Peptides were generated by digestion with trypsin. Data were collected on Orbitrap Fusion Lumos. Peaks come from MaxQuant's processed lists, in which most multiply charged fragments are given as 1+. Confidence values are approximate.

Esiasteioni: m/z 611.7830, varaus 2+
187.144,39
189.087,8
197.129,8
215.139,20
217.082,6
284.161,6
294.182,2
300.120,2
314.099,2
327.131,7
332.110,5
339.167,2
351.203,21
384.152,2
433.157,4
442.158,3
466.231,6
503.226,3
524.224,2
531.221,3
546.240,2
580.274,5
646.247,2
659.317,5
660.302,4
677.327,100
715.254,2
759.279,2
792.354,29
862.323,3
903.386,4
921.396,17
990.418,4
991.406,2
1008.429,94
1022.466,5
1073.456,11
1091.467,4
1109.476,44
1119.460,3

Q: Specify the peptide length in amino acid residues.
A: Peptide length = 11 residues.

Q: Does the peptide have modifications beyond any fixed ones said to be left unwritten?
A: Nope.

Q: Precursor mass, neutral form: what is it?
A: The m/z less the proton mass (1.00728), all multiplied by 2, is 1221.551 Da.

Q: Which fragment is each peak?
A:
294.182	y2
351.203	y3
466.231	y4
580.274	y5
677.327	y6
339.167	y6²⁺
792.354	y7
921.396	y8
1008.429	y9
1109.476	y10
215.139	b2
546.240	b5
659.317	y6-H2O
660.302	y6-NH3
903.386	y8-H2O
990.418	y9-H2O
991.406	y9-NH3
1091.467	y10-H2O
197.129	b2-H2O
284.161	b3-H2O
187.144	a2
189.087	int(TS)
217.082	int(SE)
314.099	int(SED-H2O)
327.131	int(DPN)
332.110	int(SED)
384.152	int(PNDG)
433.157	int(TSED)
442.158	int(DPND)
531.221	int(PNDGF)

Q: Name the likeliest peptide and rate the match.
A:
#1 ITSEDPNDGFK (0.99)

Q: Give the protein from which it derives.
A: Acetyl-CoA carboxylase (ACC1, Q00955), residues 459 to 469.

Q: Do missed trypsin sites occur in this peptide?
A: No, none.

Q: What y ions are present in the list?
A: y2, y3, y4, y5, y6, y7, y8, y9 and y10.

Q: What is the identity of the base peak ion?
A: For m/z 677.327, the assignment is y6: the last 6 residues (PNDGFK), charge 1+.